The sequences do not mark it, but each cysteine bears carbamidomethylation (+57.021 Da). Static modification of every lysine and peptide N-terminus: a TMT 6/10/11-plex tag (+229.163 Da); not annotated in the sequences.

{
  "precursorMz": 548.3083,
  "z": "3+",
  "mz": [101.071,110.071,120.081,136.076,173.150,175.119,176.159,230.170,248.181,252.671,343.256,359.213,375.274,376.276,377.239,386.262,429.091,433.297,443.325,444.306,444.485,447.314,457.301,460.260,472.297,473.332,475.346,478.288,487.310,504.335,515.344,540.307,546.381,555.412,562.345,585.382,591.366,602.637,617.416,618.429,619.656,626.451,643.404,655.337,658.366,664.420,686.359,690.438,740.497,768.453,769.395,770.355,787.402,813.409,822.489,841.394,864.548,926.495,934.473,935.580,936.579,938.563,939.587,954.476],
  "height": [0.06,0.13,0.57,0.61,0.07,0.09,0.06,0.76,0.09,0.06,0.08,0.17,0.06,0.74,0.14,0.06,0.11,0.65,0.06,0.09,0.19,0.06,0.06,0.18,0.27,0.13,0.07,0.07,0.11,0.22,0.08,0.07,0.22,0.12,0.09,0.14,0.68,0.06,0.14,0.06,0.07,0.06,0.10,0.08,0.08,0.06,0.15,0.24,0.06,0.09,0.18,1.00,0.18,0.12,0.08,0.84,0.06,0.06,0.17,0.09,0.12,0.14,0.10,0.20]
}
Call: ETPETFYIGK
Estimated probability: 99%
Alternative assignments: none close
Formula: C71[13C]8H121N13[15N]2O22
Monoisotopic mass: 1641.9020 Da
Precursor error: +0.7 ppm
Share of listed intensity explained: 38%
Precursor neutral mass: 1641.903 Da
Residues the ladder does not order: P3-E4
Fragment ions:
ion	m/z
y1	376.276
y2	433.297
y3	546.381
b1	359.213
b2	460.260
b4	686.359
b5	787.402
b6	934.473
b5-H2O	769.395
immonium F	120.081
immonium Y	136.076
intact tag	230.170

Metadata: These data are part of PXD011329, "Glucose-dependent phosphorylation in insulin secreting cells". Organism(s): Rattus norvegicus. Recorded for this sample: strain: INS-1E; material: cell lysate; medium: Krebs-Ringer bicarbonate HEPES buffer; multiplexed conditions: high glucose 16.7 mM and low glucose 2.5 mM at 5, 30 and 60 min. Digestion: trypsin. Data acquired on LTQ Orbitrap Elite.